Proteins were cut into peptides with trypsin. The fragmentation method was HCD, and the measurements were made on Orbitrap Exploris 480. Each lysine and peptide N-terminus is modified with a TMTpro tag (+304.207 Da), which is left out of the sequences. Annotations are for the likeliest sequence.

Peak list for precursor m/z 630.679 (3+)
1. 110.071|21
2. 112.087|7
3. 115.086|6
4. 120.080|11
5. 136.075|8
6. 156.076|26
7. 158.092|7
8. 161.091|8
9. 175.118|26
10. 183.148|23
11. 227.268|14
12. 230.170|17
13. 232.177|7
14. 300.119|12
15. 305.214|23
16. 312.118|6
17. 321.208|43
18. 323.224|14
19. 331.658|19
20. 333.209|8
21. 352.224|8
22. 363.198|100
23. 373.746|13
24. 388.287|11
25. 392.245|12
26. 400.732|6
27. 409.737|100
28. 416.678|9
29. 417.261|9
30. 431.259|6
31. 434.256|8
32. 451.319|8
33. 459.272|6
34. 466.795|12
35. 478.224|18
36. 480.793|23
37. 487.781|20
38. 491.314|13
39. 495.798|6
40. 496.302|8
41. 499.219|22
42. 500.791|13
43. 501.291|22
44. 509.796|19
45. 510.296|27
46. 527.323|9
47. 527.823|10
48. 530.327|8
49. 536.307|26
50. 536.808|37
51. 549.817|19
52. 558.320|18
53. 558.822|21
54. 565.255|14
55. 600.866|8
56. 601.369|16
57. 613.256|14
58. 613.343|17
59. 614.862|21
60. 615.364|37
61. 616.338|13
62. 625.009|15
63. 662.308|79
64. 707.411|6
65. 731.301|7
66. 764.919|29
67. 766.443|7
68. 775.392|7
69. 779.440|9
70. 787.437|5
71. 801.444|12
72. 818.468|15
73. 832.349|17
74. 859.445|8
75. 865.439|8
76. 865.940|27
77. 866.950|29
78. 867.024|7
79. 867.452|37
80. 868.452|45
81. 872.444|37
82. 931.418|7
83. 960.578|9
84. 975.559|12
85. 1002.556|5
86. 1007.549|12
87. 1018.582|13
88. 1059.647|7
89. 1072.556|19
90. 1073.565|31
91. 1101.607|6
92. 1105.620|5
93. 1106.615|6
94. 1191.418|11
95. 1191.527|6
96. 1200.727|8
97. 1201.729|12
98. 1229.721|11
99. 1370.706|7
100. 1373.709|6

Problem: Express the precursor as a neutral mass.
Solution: 1889.015 Da. Working: subtract the proton mass 1.00728 from the m/z, then multiply by 3.

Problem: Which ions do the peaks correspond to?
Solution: 175.118 (y1+ +R); 363.198 (y3+ +ST); 478.224 (y4+ +D); 565.255 (y5+ +S); 662.308 (y6+ +P); 331.658 (y6++); 775.392 (y7+ +I); 872.444 (y8+ +P); 1072.556 (y10+ +VT); 352.224 (b3++ +RIE); 818.468 (b4+ +D); 409.737 (b4++); 459.272 (b5++ +V); 1018.582 (b6+ +T); 509.796 (b6++); 558.320 (b7++ +P); 614.862 (b8++ +I); 158.092 (y1-NH3+); 801.444 (b4-NH3+); 400.732 (b4-H2O++); 500.791 (b6-H2O++); 625.009 (prec-NH3+++); 300.119 (int(PSD)); 112.087 (imm. R-NH3); 305.214 (whole tag); 558.822 (b7++ isotope)

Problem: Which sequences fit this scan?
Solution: RIEDVTPIPSDSTR - 0.99

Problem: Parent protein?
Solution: Small ribosomal subunit protein uS11 (RPS14, P62263), residues 128 to 141.

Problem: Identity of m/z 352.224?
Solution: At m/z 352.224: b3++, corresponding to the first 3 residues (RIE), charge 2+.